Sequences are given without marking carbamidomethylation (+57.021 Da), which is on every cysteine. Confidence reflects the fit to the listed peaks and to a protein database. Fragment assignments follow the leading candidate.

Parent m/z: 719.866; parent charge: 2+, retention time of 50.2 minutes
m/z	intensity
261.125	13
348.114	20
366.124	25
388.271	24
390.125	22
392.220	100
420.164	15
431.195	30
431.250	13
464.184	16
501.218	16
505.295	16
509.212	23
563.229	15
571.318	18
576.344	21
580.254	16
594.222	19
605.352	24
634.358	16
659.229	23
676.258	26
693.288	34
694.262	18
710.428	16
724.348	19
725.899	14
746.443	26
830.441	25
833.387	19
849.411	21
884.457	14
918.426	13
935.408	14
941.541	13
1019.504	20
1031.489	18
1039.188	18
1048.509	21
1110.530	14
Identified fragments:
y3 +PYL: 392.220
y4 +L: 505.295
y5 +A: 576.344
y7 +IG: 746.443
b3 +SDY: 366.124
b5 +NN: 594.222
b6 +V: 693.288
b3-H2O: 348.114
b6-NH3: 676.258
Putative peptide: SDYNNVIGALPYL (confidence 99%)
Modifications: none
Intensity explained: 34%
Cleavages seen: 6 of 12
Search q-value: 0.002
Cleavage: one end was not made by the enzyme

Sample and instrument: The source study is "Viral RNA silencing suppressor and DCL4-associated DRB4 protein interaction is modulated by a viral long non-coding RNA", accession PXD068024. Taxonomy: Nicotiana benthamiana. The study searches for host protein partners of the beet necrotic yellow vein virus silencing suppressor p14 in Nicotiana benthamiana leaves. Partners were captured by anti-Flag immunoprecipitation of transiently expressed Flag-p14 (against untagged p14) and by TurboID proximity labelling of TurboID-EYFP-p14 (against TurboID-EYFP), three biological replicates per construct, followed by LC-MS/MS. Conditions of this sample: material: leaf; treatment: TurboID-EYFP-p14 (bait); extract: streptavidin enrichment of biotinylated proteins; dose: 200 µM biotin; time: 40 h post-infiltration plus 6 h biotin; method: timsTOF Pro 2, DDA. For digestion, trypsin was used.